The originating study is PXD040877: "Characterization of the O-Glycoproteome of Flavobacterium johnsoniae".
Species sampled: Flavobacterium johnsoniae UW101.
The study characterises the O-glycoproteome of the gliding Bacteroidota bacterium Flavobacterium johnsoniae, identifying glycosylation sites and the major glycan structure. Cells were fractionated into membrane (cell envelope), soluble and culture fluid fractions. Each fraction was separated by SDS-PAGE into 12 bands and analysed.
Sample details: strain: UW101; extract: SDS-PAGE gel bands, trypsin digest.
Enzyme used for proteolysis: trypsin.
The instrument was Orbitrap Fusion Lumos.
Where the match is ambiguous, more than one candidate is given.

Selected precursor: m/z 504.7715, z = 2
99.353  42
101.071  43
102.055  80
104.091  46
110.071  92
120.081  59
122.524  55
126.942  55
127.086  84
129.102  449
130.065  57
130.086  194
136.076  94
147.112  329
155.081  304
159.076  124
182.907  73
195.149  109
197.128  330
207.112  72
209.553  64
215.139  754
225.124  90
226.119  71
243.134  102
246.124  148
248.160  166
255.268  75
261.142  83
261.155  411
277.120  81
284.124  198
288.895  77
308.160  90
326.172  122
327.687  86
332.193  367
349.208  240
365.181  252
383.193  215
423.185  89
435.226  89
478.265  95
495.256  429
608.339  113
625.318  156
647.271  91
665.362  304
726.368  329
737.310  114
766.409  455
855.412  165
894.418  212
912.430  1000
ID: ELTGLYANK [almost certain, 99%]
Error: -0.3 ppm
Share of listed intensity explained: 47%
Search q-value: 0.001
Protein: Secretion system C-terminal sorting domain-containing protein (Fjoh_1188, A5FKP5)
Position in protein: 808-816
Protein's organism: Flavobacterium johnsoniae
Stretches of unproven order: E1-L2
Assignments:
99.353  42 [none]
101.071  43 [none]
102.055  80 [a1]
104.091  46 [none]
110.071  92 [none]
120.081  59 [none]
122.524  55 [none]
126.942  55 [none]
127.086  84 [none]
129.102  449 [y1-H2O]
130.065  57 [none]
130.086  194 [y1-NH3]
136.076  94 [immonium Y]
147.112  329 [y1]
155.081  304 [none]
159.076  124 [TG internal]
182.907  73 [none]
195.149  109 [none]
197.128  330 [none]
207.112  72 [none]
209.553  64 [none]
215.139  754 [a2]
225.124  90 [b2-H2O]
226.119  71 [none]
243.134  102 [b2]
246.124  148 [none]
248.160  166 [none]
255.268  75 [none]
261.142  83 [none]
261.155  411 [y2]
277.120  81 [none]
284.124  198 [none]
288.895  77 [none]
308.160  90 [none]
326.172  122 [b3-H2O]
327.687  86 [none]
332.193  367 [y3]
349.208  240 [none]
365.181  252 [none]
383.193  215 [b4-H2O]
423.185  89 [none]
435.226  89 [TGLY internal]
478.265  95 [none]
495.256  429 [y4]
608.339  113 [y5]
625.318  156 [none]
647.271  91 [none]
665.362  304 [y6]
726.368  329 [none]
737.310  114 [none]
766.409  455 [y7]
855.412  165 [none]
894.418  212 [none]
912.430  1000 [none]